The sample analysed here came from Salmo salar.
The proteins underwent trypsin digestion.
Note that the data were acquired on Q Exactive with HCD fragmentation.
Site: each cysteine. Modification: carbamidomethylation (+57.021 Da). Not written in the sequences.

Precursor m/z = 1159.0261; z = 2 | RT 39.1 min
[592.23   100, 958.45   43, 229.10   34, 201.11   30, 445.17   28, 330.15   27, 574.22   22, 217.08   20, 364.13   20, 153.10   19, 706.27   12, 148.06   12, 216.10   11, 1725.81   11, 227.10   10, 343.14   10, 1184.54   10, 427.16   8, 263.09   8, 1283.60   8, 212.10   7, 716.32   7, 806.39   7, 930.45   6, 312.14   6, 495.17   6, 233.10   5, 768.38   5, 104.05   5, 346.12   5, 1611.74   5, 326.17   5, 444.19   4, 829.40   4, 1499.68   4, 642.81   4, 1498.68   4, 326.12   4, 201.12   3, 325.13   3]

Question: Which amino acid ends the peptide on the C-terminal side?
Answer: It is glutamate (E).

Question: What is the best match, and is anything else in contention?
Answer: {"VEDTDRLEPEVSQLNPMTDE": "very high"}

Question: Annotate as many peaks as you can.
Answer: [(104.05, "immonium M"), (148.06, "y1"), (201.11, "int PM-CO"), (201.12, "a2"), (212.10, "int NP"), (216.10, "int SQ"), (217.08, "int DT"), (227.10, "int EP"), (229.10, "int PM"), (233.10, "int MT"), (263.09, "y2"), (312.14, "int PMT-H2O"), (326.17, "int PEV"), (330.15, "int PMT"), (343.14, "int NPM"), (346.12, "y3-H2O"), (364.13, "y3"), (444.19, "int NPMT"), (445.17, "int PMTD"), (495.17, "y4"), (574.22, "y5-H2O"), (592.23, "y5"), (706.27, "y6"), (716.32, "b6"), (806.39, "b14^2+"), (829.40, "b7"), (930.45, "a8"), (958.45, "b8"), (1184.54, "b10"), (1283.60, "b11"), (1498.68, "b13"), (1499.68, "b13 isotope"), (1725.81, "b15")]

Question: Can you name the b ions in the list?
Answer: b6, b7, b8, b10, b11, b13, b14 and b15.

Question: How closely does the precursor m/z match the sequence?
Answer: Compared with the calculated m/z (1159.0286), the error amounts to -2.2 ppm.